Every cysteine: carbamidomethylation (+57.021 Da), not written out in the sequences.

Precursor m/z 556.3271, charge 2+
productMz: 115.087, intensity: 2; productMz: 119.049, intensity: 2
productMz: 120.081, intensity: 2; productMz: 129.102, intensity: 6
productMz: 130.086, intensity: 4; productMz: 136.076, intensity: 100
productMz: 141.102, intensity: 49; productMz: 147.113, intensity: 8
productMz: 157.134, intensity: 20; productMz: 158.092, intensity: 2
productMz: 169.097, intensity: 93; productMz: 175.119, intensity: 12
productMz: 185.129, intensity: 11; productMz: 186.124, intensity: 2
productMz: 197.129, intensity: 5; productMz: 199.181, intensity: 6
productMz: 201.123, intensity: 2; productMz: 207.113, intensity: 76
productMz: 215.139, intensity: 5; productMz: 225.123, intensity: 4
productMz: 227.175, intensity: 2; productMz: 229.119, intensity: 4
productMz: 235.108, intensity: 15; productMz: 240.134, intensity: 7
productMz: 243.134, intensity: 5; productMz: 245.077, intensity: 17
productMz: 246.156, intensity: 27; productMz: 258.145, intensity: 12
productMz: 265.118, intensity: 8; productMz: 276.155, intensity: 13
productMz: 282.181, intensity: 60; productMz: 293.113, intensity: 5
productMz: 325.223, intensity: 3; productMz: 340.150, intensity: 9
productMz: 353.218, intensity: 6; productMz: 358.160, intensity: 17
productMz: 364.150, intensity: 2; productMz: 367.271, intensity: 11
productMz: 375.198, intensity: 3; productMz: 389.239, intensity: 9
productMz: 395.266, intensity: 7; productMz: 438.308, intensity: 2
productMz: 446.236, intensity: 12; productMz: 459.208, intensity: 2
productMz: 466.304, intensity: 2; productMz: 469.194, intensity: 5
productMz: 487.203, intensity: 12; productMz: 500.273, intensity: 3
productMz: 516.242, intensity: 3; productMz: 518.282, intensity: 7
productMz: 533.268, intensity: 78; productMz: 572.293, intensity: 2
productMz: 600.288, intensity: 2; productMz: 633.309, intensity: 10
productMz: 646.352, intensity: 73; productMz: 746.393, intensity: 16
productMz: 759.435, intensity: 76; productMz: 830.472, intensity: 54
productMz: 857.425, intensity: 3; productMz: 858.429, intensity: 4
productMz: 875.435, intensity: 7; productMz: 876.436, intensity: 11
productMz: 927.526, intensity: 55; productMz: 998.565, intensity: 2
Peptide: LAPALISAEAR
ID confidence: 0.99
Modifications: none | Molecular formula: C49H86N14O15 | Theoretical neutral mass: 1110.6397 Da | Mass error: -0.1 ppm | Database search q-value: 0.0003 | Protein's organism: Spodoptera frugiperda
What each peak is:
141.102 internal AP-CO
157.134 a2
158.092 y1-NH3
169.097 internal AP
175.119 y1
185.129 b2
199.181 internal LI-CO
201.123 internal IS
227.175 internal LI
240.134 internal APA
246.156 y2
282.181 b3
325.223 a4
353.218 b4
375.198 y3
395.266 internal PALI
438.308 a5
446.236 y4
466.304 b5
516.242 y5-NH3
533.268 y5
646.352 y6
759.435 y7
830.472 y8
927.526 y9
998.565 y10

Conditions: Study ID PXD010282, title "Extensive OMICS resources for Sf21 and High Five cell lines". Species in the dataset: Spodoptera frugiperda and Trichoplusia ni. Conditions of this sample: strain: Sf21; material: cells; extract: tryptic peptides, high pH reversed-phase prefractionated; method: MaxQuant Andromeda peak list, HCD FTMS. Proteins were cut into peptides with trypsin. Charge deconvolution was applied to those fragments whose charge was readable.